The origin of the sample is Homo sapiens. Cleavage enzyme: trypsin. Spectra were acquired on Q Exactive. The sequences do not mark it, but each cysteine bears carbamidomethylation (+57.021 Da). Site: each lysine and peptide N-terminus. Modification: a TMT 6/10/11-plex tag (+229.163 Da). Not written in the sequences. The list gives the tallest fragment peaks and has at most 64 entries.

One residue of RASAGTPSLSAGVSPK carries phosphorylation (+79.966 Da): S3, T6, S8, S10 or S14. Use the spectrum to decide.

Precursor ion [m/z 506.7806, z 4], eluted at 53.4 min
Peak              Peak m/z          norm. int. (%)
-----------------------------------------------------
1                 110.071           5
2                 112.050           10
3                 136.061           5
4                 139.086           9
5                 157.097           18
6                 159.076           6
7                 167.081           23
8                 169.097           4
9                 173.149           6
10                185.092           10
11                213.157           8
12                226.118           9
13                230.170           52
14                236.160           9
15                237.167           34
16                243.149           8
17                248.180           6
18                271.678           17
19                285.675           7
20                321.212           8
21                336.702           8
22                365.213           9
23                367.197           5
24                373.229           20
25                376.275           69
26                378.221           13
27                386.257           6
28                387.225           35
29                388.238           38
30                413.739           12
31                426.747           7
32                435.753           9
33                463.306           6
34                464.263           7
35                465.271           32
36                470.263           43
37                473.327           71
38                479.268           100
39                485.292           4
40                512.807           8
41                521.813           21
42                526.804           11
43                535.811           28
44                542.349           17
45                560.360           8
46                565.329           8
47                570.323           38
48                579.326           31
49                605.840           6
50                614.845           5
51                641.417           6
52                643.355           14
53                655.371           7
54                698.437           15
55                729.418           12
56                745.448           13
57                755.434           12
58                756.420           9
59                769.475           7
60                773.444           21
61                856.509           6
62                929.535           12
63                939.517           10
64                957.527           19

ion(s): b10²⁺ at 579.326, b11²⁺ at 614.845 and b12²⁺ at 643.355 | fits: S14 | does not fit: S10. A fit to b8²⁺ at 479.268, b9²⁺ at 535.811 and b10²⁺ at 579.326 is obtained with S14 and not with S8. Judged by b6²⁺ at 387.225, b8²⁺ at 479.268 and b10²⁺ at 579.326, the fit is to S14 and not to T6. Site = S14; peptide = RASAGTPSLSAGVS(+79.97)PK.

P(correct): 99%
Ion assignments: 376.275 [y1], 473.327 [y2], 237.167 [y2²⁺], 336.702 [b5²⁺], 773.444 [b6], 387.225 [b6²⁺], 435.753 [b7²⁺], 957.527 [b8], 479.268 [b8²⁺], 535.811 [b9²⁺], 579.326 [b10²⁺], 614.845 [b11²⁺], 643.355 [b12²⁺], 542.349 [y3-H3PO4], 271.678 [y3-H3PO4²⁺], 641.417 [y4-H3PO4], 321.212 [y4-H3PO4²⁺], 698.437 [y5-H3PO4], 769.475 [y6-H3PO4], 856.509 [y7-H3PO4], 655.371 [b5-NH3], 755.434 [b6-H2O], 756.420 [b6-NH3], 378.221 [b6-H2O²⁺], 426.747 [b7-H2O²⁺], 939.517 [b8-H2O], 470.263 [b8-H2O²⁺], 526.804 [b9-H2O²⁺], 570.323 [b10-H2O²⁺], 605.840 [b11-H2O²⁺], 745.448 [a6], 929.535 [a8], 157.097 [int. GV], 159.076 [int. AS], 167.081 [int. PS-H2O], 185.092 [int. PS], 230.170 [tag ion]